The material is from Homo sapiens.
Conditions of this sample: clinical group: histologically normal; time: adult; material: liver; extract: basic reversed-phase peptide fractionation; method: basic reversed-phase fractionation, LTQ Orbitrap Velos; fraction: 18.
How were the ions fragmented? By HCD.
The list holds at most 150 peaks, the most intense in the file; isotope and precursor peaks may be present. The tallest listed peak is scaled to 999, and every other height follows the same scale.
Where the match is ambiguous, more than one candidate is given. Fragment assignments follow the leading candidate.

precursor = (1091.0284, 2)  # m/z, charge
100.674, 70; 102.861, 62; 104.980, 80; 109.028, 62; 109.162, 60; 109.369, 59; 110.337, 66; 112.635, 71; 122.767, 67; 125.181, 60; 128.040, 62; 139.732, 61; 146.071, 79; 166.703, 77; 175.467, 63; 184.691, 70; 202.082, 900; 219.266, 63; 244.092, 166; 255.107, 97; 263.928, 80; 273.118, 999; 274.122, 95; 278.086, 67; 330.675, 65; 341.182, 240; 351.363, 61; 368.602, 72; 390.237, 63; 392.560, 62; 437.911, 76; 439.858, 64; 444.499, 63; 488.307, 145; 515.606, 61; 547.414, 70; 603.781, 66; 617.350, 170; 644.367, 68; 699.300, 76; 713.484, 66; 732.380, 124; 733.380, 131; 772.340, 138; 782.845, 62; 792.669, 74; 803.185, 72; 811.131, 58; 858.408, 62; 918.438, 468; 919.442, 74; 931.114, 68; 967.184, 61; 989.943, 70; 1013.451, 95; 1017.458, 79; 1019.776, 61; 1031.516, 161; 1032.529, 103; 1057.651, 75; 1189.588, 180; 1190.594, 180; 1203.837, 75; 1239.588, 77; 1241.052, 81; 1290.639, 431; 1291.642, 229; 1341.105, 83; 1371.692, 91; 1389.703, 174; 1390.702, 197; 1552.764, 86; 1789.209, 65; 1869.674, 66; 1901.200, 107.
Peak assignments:
488.307 y4
617.350 y5
732.380 y6
918.438 y8
1031.516 y9
1189.588 y11
1290.639 y12
1389.703 y13
1552.764 y14
202.082 b2
273.118 b3
1371.692 y13-H2O
255.107 b3-H2O
244.092 internal DQ
274.122 b3 isotope
919.442 y8 isotope
1190.594 y11 isotope
1291.642 y12 isotope
1390.702 y13 isotope
Candidates:
1. SNAIDQYVTGTIGEDEDLIK | 0.99
Modifications: none | Molecular formula: C93H149N23O37 | Calculated monoisotopic mass: 2180.0485 Da | Species: Homo sapiens